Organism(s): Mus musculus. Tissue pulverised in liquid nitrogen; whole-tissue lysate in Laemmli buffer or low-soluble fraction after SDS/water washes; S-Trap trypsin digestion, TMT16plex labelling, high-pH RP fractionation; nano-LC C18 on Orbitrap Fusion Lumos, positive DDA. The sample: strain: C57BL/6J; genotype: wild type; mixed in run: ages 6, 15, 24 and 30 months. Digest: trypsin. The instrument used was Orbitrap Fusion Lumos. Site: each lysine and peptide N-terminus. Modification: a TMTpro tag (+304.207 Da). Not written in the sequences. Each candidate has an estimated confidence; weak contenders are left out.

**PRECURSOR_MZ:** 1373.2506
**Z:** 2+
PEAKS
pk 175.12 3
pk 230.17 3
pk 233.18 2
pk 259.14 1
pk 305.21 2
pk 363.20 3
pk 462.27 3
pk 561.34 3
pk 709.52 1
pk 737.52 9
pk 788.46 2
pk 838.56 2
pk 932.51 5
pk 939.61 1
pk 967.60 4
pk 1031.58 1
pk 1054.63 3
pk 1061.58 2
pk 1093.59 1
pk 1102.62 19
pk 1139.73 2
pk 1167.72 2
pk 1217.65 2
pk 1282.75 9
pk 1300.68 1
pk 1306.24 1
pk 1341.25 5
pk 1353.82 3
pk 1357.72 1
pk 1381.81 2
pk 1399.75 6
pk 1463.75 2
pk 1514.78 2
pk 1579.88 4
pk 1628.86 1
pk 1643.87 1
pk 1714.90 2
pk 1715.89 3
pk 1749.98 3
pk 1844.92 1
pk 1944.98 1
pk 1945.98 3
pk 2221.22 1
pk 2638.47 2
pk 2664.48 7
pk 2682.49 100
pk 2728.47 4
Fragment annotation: 175.12 (y1), 363.20 (y3), 462.27 (y4), 561.34 (y5), 788.46 (y7), 932.51 (y9), 1031.58 (y10), 1102.62 (y11), 1217.65 (y12), 1463.75 (y14), 737.52 (b1), 838.56 (b2), 967.60 (b3), 1054.63 (b4), 1167.72 (b5), 1282.75 (b6), 1381.81 (b7), 1643.87 (b9), 1714.90 (b10), 259.14 (y2-NH3), 1300.68 (y13-CH4SO), 1399.75 (y14-CH4SO), 1514.78 (y15-CH4SO), 1944.98 (y19-CH4SO), 1579.88 (b9-CH4SO), 1749.98 (b11-CH4SO), 709.52 (a1), 939.61 (a3), 1139.73 (a5), 1353.82 (a7), 1341.25 (precursor-CH4SO++), 305.21 (tag ion), 1715.89 (b10 13C)
Likeliest peptide: KTESIDVM[+15.9949]DAVGSNIVVSTR
Conf.: confident, 99%
Mods: oxidation on M8
Elemental formula: C104[13C]14H203N27[15N]4O40S
Mass error: -0.3 ppm
Intensity explained: 46%
Backbone bonds with an ion: 16 of 19
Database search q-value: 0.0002
Taxon: Mus musculus
Precursor neutral mass: 2744.487 Da
Order taken from the database: G12-S13, N14-I15, S18-T19